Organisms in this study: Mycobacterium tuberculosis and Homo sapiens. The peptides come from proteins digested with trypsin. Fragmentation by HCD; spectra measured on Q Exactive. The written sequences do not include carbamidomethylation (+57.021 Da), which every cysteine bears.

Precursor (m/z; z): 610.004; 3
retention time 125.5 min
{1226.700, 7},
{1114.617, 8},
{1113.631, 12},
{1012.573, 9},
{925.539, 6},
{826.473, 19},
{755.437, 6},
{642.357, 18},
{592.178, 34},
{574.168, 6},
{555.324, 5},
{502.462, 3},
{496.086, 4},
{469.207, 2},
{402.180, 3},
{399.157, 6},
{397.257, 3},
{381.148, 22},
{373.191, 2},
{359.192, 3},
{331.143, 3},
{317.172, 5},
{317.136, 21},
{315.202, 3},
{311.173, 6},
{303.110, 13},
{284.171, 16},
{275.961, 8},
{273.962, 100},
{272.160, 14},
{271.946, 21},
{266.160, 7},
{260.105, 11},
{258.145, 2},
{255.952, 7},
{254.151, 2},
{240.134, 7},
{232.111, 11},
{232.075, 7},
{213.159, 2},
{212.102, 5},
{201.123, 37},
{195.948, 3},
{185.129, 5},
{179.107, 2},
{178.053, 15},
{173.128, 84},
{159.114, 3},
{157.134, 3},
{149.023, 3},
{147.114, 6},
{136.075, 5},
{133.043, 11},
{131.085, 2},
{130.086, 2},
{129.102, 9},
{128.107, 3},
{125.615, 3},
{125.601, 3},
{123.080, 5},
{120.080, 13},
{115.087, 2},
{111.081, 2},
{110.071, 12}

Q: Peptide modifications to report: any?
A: No, none to report.

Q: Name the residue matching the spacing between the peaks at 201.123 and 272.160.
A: Observed difference: 71.037. Matching residue: alanine (A). Residue mass: 71.037.

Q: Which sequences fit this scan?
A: SLAACVLTSVAISSALHK
Certainty: confident, 99%

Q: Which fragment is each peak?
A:
ion	m/z
imm. H	110.07
y1-H2O	129.10
y1-NH3	130.09
imm. C(cam)	133.04
y1	147.11
a2	173.13
b2	201.12
internal SVA-H2O	240.13
b3-H2O	254.15
internal SVA	258.15
y2-H2O	266.16
b3	272.16
y2	284.17
internal AAC	303.11
internal ACV	331.14
internal TSVA	359.19
internal CVL	373.19
y3	397.26
internal AACV	402.18
y5	555.32
y6	642.36
y7	755.44
y8	826.47
y9	925.54
y10	1012.57
y11	1113.63
y12	1226.70